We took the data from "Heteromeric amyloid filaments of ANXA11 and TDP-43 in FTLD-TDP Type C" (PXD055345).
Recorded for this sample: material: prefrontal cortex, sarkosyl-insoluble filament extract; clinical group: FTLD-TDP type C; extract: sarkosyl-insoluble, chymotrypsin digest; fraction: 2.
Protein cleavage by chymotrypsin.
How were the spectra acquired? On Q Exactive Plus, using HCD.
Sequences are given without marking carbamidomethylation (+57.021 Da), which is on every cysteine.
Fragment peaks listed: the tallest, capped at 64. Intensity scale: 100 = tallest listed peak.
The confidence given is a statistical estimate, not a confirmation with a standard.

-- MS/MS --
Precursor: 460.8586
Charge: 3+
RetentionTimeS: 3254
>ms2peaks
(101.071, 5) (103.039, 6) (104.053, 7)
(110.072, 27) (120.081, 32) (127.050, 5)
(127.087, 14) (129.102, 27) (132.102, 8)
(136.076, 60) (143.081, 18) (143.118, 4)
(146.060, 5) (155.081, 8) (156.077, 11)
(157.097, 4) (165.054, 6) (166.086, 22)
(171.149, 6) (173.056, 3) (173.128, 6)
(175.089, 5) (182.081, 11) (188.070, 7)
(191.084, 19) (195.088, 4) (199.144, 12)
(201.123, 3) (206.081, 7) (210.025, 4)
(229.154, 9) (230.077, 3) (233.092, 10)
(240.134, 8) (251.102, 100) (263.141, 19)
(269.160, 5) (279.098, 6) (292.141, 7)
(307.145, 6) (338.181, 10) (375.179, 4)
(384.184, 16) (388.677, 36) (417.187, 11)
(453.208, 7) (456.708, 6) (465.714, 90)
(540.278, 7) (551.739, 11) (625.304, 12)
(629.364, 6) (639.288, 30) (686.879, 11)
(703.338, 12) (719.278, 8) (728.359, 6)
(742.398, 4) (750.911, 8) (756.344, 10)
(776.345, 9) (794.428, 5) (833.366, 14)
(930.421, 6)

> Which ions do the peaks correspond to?
110.07 [Imm-H], 127.09 [int. PG-CO], 136.08 [Imm-Y], 155.08 [int. PG], 173.06 [int. GD], 182.08 [y1], 195.09 [int. GH], 251.10 [a2], 279.10 [b2], 292.14 [int. PGH], 338.18 [y2], 388.68 [y5++], 417.19 [y6++], 453.21 [y3], 456.71 [y7-H2O++], 465.71 [y7++], 551.74 [y9++], 639.29 [y4], 776.35 [y5], 833.37 [y6], 930.42 [y7]

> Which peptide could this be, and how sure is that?
DYGDPGHWDRY (confidence 99%)

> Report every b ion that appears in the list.
b2.

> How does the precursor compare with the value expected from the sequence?
The mass error is +0.6 ppm, as the calculated m/z is 460.8583.

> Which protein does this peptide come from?
Protein transport protein Sec16A (SEC16A, O15027), residues 1265 to 1275.